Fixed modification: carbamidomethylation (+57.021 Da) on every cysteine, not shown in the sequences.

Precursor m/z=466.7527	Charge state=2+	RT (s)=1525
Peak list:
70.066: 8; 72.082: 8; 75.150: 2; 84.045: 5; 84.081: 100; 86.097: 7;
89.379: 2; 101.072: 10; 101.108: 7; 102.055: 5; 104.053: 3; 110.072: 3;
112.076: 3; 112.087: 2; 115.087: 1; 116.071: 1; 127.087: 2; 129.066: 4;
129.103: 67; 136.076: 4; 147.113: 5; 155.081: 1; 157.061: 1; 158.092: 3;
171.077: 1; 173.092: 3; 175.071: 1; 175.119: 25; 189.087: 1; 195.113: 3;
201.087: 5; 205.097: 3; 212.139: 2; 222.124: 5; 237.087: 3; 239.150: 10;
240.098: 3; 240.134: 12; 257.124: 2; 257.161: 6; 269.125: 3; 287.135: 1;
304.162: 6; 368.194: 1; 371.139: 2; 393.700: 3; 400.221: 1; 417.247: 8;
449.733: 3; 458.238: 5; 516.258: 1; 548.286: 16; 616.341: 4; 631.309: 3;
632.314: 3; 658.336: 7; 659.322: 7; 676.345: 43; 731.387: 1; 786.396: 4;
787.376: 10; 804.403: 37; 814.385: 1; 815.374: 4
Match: KQQMLER
ID confidence: confident, 99%
PTMs: none
Formula: C38H69N13O12S
Share of listed intensity explained: 68%
Bonds covered: 6 of 6
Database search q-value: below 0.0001
Observed mass: 931.491 Da
Order not shown by the fragments: none
Fragment annotation:
84.045,imm(E-H2O)
84.081,imm(K-NH3)
86.097,imm(L/I)
101.072,imm(Q)
101.108,a1
102.055,imm(E)
104.053,imm(M)
112.087,imm(R-NH3)
158.092,y1-NH3
175.119,y1
239.150,b2-H2O
240.134,b2-NH3
257.124,int. QQ
257.161,b2
287.135,y2-NH3
304.162,y2
368.194,b3-NH3
393.700,y6-H2O 2+
400.221,y3-NH3
417.247,y3
458.238,parent-NH3 2+
516.258,b4
548.286,y4
658.336,y5-H2O
659.322,y5-NH3
676.345,y5
786.396,y6-H2O
787.376,y6-NH3
804.403,y6

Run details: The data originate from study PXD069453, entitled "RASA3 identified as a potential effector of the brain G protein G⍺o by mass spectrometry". This one is from Mus musculus. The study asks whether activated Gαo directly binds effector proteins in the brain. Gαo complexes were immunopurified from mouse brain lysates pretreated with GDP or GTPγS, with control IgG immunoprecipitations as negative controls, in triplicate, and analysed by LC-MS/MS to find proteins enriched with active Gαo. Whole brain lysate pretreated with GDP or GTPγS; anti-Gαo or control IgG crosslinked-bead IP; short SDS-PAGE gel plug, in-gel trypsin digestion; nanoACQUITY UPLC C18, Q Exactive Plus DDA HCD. Sample conditions: material: whole brain lysate immunoprecipitate; treatment: anti-Gαo IP, GDP; dose: 100 µM nucleotide; extract: gel plug in-gel tryptic digest. Protein digestion was performed with trypsin. Recorded with HCD fragmentation (instrument: Q Exactive Plus).